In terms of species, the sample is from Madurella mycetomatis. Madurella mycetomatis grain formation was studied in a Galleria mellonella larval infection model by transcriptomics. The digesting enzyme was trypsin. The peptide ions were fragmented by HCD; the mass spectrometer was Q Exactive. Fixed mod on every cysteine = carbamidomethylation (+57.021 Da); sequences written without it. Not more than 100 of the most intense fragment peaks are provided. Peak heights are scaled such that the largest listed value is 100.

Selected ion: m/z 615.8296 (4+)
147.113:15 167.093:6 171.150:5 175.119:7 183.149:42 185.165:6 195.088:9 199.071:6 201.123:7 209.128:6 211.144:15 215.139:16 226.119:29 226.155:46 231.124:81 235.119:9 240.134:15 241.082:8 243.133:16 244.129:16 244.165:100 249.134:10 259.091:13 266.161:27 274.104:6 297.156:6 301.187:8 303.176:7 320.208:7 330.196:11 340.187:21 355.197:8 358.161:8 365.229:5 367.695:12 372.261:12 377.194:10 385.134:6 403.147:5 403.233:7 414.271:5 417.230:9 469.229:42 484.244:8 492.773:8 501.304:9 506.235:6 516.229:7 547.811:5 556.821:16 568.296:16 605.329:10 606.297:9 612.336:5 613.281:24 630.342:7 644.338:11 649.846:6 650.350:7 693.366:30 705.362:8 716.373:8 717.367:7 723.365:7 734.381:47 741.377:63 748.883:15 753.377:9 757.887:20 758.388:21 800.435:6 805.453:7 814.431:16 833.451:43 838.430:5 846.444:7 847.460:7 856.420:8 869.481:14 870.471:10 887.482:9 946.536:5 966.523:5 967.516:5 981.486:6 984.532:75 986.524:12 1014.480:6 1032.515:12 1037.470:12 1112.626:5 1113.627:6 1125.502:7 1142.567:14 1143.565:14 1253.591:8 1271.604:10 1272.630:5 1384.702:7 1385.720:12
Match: KHPIEEVLESADKPKEEEKPK, almost certain
PTMs: none
Theoretical neutral mass: 2459.2908 Da
Error: -0.6 ppm
Matched intensity: 68%
Cleavages seen: 15 of 20
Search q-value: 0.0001
Protein match: Calnexin (MMYC01_207645, A0A175VV02)
Protein positions: 440-460
Taxon: Madurella mycetomatis
Observed mass: 2459.289 Da
Fragment ions: y1 = 147.113; y2 = 244.165; y3 = 372.261; y4 = 501.304; y5 = 630.342; y7 = 887.482; y8 = 984.532; y8++ = 492.773; y9 = 1112.626; y9++ = 556.821; y11++ = 649.846; y12 = 1385.720; y12++ = 693.366; y13++ = 757.887; y14++ = 814.431; b2 = 266.161; b5++ = 303.176; b6 = 734.381; b6++ = 367.695; b7 = 833.451; b7++ = 417.230; b8 = 946.536; y2-H2O = 226.155; y5-H2O = 612.336; y6-H2O = 741.377; y7-H2O = 869.481; y8-H2O = 966.523; y8-NH3 = 967.516; y9-H2O++ = 547.811; y13-H2O++ = 748.883; b2-NH3 = 249.134; b6-H2O = 716.373; b6-NH3 = 717.367; a7 = 805.453; int. PI-CO = 183.149; int. PI = 211.144; int. IE-CO = 215.139; int. HP = 235.119; int. EE-H2O = 241.082; int. IE = 243.133; int. DK = 244.129; int. EE = 259.091; int. SAD = 274.104; int. PIE = 340.187; int. PKE = 355.197; int. EEV = 358.161; int. ESAD = 403.147; int. PIEE = 469.229; int. PKEE = 484.244; int. KEEE = 516.229; int. PIEEV = 568.296; int. PKEEE = 613.281; y11++ M+1 = 650.350; y13++ M+1 = 758.388; y9 M+1 = 1113.627